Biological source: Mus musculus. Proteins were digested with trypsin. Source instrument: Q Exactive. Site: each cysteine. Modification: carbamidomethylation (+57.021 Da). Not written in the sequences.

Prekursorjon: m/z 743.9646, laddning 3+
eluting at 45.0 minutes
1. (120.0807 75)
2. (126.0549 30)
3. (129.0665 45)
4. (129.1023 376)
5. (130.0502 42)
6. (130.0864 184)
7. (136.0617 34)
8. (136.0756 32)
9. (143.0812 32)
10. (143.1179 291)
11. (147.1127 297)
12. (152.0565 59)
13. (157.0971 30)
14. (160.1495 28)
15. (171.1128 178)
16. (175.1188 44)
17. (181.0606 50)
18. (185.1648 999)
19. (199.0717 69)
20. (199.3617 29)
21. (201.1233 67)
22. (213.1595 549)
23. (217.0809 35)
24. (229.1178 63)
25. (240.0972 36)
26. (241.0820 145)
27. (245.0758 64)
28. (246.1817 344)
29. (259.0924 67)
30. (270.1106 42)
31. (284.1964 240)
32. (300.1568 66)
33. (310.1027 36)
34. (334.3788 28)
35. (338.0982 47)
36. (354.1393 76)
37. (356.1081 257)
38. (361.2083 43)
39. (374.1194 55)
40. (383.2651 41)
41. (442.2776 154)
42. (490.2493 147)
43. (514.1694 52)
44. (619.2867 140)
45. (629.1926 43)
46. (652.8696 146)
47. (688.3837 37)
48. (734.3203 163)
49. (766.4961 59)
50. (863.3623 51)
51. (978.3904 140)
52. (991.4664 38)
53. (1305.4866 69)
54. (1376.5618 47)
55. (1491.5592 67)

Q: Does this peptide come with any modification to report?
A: Yes, specifically phosphorylation on S10.

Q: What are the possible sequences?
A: LVAVEEDAES[Phospho]EDEDEEDVK - secure, 99%

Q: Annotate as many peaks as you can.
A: 129.1023: y1-18 | 130.0864: y1-17 | 143.1179: int(VA-28) | 147.1127: y1 | 171.1128: int(VA) | 185.1648: a2 | 201.1233: int(VE-28) | 213.1595: b2 | 217.0809: int(ED-28) | 229.1178: int(VE) | 241.0820: int(EE-18) | 245.0758: int(ED) | 246.1817: y2 | 259.0924: int(EE) | 284.1964: b3 | 300.1568: int(AVE) | 356.1081: int(EED-18) | 361.2083: y3 | 374.1194: int(EED) | 383.2651: b4 | 490.2493: y4 | 619.2867: y5 | 734.3203: y6 | 863.3623: y7 | 978.3904: y8 | 1305.4866: y11-98 | 1491.5592: y13-98

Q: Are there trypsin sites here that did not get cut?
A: Zero.

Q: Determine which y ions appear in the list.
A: y1, y2, y3, y4, y5, y6, y7 and y8.

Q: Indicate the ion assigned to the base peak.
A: For m/z 185.1648, the assignment is a2: the first 2 residues (LV), charge 1+, minus CO.